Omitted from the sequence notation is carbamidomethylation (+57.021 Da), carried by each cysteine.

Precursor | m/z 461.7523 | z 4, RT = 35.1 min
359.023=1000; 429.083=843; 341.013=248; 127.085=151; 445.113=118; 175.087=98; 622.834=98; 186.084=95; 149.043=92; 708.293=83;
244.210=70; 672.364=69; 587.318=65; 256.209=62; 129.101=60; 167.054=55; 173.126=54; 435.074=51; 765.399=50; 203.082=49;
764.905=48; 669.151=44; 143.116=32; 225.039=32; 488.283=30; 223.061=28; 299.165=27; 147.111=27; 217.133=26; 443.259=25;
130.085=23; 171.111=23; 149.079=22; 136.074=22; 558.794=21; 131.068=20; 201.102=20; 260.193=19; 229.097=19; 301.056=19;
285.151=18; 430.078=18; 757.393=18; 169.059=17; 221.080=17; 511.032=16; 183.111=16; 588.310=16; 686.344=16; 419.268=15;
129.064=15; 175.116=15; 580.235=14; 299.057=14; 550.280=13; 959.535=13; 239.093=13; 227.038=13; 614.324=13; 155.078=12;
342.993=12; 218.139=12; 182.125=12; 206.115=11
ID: AMIGQVAGGGRTEKPMLK
Certainty: high, 90%
Alternative assignments: n/a
PTMs: none
Theoretical neutral mass: 1842.9808 Da
Intensity explained: 14%
Cleavages seen: 9 of 17
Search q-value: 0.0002
Assignments:
359.023=1000 ?; 429.083=843 ?; 341.013=248 ?; 127.085=151 ?; 445.113=118 ?; 175.087=98 a2; 622.834=98 y12 2+; 186.084=95 ?; 149.043=92 ?; 708.293=83 ?;
244.210=70 ?; 672.364=69 y13 2+; 587.318=65 y11 2+; 256.209=62 ?; 129.101=60 y1-H2O; 167.054=55 ?; 173.126=54 ?; 435.074=51 ?; 765.399=50 ?; 203.082=49 b2;
764.905=48 y15 2+; 669.151=44 ?; 143.116=32 ?; 225.039=32 ?; 488.283=30 y4; 223.061=28 ?; 299.165=27 ?; 147.111=27 y1; 217.133=26 ?; 443.259=25 ?;
130.085=23 y1-NH3; 171.111=23 ?; 149.079=22 ?; 136.074=22 ?; 558.794=21 ?; 131.068=20 ?; 201.102=20 ?; 260.193=19 y2; 229.097=19 ?; 301.056=19 ?;
285.151=18 ?; 430.078=18 ?; 757.393=18 ?; 169.059=17 ?; 221.080=17 ?; 511.032=16 ?; 183.111=16 ?; 588.310=16 ?; 686.344=16 ?; 419.268=15 ?;
129.064=15 ?; 175.116=15 ?; 580.235=14 ?; 299.057=14 ?; 550.280=13 b12 2+; 959.535=13 ?; 239.093=13 ?; 227.038=13 ?; 614.324=13 y12-NH3 2+; 155.078=12 ?;
342.993=12 ?; 218.139=12 ?; 182.125=12 ?; 206.115=11 ?

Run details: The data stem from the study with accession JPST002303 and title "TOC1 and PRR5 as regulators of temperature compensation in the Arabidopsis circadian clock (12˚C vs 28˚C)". organism=Arabidopsis thaliana. Digestion protease: trypsin. Spectra from Orbitrap Exploris 480, fragmentation method HCD.